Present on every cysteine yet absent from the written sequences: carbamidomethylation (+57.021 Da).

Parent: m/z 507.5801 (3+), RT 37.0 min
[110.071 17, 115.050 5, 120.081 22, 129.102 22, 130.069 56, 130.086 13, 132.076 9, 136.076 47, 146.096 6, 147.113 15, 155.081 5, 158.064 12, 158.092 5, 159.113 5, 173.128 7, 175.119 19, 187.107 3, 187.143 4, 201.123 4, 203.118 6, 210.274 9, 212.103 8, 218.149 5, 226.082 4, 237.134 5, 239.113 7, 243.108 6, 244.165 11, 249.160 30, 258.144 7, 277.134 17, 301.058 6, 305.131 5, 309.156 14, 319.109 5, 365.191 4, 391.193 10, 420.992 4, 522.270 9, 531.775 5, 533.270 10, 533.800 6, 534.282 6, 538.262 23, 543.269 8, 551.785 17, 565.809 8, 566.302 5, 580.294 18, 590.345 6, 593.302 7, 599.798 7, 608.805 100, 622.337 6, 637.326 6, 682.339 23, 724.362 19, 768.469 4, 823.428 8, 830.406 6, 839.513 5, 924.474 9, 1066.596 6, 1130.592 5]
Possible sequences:
* (+26.02)-MFGGPGTASRPSSSR - 0.85
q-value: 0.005; Protein: Vimentin (VIM, P08670); Protein positions: 14-28; Residues whose order the peaks leave open: P5-R10
Peak labels: y13^2+ 608.805, a1 130.069, y14^2+ 682.339, immonium F 120.081, y1 175.119, y12^2+ 580.294, a2 277.134, y11^2+ 551.785, b1 158.064, y5 533.270, b11^2+ 543.269, internal GGP 212.103, y13-H2O^2+ 599.798, y8-NH3 830.406, b2 305.131, y1-NH3 158.092, internal GP 155.081, internal GG 115.050

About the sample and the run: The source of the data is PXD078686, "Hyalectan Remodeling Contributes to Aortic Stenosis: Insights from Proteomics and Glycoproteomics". Organism of origin: Homo sapiens. Experimental condition: material: aortic valve leaflet; extract: 4 M guanidine hydrochloride extract (core matrisome), deglycosylated. Peptides were produced with trypsin as the protease. Mass spectrometer: Q Exactive HF. Fragmentation method: HCD.